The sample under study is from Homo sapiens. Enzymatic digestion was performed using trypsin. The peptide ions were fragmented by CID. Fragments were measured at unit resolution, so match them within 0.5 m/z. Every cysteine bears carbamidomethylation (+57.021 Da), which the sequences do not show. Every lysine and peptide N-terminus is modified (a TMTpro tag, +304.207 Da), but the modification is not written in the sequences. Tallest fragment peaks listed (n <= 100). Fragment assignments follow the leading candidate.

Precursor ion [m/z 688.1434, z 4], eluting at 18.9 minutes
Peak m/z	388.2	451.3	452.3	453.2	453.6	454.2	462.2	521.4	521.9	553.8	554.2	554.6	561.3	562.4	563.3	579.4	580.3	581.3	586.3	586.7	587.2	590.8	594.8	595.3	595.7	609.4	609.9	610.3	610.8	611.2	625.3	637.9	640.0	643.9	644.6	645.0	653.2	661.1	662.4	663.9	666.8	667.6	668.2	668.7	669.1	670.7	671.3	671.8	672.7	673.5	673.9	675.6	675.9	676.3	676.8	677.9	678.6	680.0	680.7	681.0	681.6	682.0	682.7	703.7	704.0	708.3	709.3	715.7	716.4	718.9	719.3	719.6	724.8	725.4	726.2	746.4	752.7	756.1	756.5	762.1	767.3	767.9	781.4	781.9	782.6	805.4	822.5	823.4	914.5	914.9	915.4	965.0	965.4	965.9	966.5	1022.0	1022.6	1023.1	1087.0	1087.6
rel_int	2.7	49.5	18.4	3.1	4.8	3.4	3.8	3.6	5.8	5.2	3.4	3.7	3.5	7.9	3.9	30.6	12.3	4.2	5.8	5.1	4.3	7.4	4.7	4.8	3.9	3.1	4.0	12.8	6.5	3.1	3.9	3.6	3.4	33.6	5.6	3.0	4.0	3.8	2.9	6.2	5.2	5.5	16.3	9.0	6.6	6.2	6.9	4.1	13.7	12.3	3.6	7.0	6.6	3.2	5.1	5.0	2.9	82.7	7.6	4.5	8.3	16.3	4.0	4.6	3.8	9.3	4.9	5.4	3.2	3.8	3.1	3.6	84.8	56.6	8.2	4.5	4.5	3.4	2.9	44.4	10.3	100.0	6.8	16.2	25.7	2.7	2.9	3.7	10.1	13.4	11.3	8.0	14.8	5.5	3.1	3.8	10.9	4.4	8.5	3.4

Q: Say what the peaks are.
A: 451.3 = y1+ | 452.3 = y1+ 13C | 579.4 = y2+ | 580.3 = y2+ 13C | 682.0 = b7++ | 708.3 = y3+ | 709.3 = y3+ 13C | 724.8 = b15+++ | 767.3 = b16+++ | 781.9 = b9++ | 822.5 = y4+ | 914.5 = b12++ | 965.0 = b13++

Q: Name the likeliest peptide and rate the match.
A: RKPPAM[+15.9949]GQAPPATNEQK [confident, 99%]

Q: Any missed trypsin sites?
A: Missed after R1; count 1.